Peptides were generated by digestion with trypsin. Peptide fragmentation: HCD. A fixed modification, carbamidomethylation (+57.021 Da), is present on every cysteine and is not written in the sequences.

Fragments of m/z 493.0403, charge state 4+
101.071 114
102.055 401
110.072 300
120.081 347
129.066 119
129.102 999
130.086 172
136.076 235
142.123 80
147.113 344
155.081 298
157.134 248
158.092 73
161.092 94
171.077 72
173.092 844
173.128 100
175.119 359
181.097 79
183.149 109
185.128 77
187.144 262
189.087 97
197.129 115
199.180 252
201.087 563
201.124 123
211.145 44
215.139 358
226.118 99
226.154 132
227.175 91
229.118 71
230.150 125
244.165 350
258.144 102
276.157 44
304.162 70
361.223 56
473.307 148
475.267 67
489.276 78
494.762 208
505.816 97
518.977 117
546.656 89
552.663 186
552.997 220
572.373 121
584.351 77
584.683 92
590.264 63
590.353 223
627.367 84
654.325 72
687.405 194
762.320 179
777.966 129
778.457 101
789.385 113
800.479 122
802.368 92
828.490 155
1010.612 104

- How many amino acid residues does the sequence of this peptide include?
  18 residues.

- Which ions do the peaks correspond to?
  147.113: y1 +K
244.165: y2 +P
473.307: y4 +TK
572.373: y5 +V
687.405: y6 +D
800.479: y7 +L
1010.612: y9 +PI
505.816: y9++
777.966: y14++
518.977: y14+++
828.490: y15++ +T
552.663: y15+++
590.353: y16+++ +I
201.087: b2 +AE
129.102: y1-H2O
130.086: y1-NH3
226.154: y2-H2O
173.092: a2
102.055: imm(E)
552.997: y15+++ iso1

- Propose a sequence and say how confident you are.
  AEITSSNKKPILDVTKPK
Match probability: 0.99
Also possible: nothing close

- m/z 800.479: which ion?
  The ion at m/z 800.479 is y7, corresponding to the last 7 residues (LDVTKPK), charge 1+.

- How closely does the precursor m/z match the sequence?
  theoretical_mz=493.0387; error=+3.3 ppm.